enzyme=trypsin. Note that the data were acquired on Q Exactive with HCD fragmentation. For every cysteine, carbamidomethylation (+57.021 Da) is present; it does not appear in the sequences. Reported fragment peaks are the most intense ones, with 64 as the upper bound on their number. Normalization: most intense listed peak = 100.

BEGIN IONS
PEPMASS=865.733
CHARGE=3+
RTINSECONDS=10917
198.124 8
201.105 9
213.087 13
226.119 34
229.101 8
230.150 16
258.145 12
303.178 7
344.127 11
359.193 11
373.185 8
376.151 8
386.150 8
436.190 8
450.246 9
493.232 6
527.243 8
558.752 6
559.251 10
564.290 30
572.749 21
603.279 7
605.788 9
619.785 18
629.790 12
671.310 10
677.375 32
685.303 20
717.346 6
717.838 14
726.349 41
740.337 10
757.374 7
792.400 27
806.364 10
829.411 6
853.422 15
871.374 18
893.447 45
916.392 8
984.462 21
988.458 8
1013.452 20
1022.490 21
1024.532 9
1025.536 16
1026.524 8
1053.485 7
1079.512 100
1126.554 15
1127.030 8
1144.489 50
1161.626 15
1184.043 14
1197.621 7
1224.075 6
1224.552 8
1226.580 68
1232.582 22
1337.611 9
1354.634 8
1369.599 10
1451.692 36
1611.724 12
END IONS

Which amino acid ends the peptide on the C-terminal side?
Residue: arginine (R).

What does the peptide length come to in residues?
21 residues.

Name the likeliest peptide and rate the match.
MPDYINHICPQFGETDINFQR
Confidence in the match: 99%

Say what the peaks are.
[(198.124, "int. PQ-CO"), (201.105, "a2"), (213.087, "int. PD"), (226.119, "int. PQ"), (229.101, "b2"), (303.178, "y2"), (344.127, "b3"), (373.185, "int. PQF"), (376.151, "int. PDY"), (386.150, "int. CPQ"), (436.190, "b7^2"), (450.246, "y3"), (559.251, "int. PQFGE"), (564.290, "y4"), (572.749, "b9^2"), (603.279, "int. PDYIN"), (677.375, "y5"), (685.303, "b11^2"), (717.346, "y12-H2O^2"), (717.838, "y12-NH3^2"), (726.349, "y12^2"), (740.337, "int. PDYINH"), (792.400, "y6"), (806.364, "y13^2"), (871.374, "b7"), (893.447, "y7"), (984.462, "b8"), (988.458, "y16^2"), (1022.490, "y8"), (1079.512, "y9"), (1144.489, "b9"), (1184.043, "y19^2"), (1226.580, "y10"), (1232.582, "y20^2"), (1337.611, "y11-NH3"), (1354.634, "y11"), (1369.599, "b11"), (1451.692, "y12"), (1611.724, "y13")]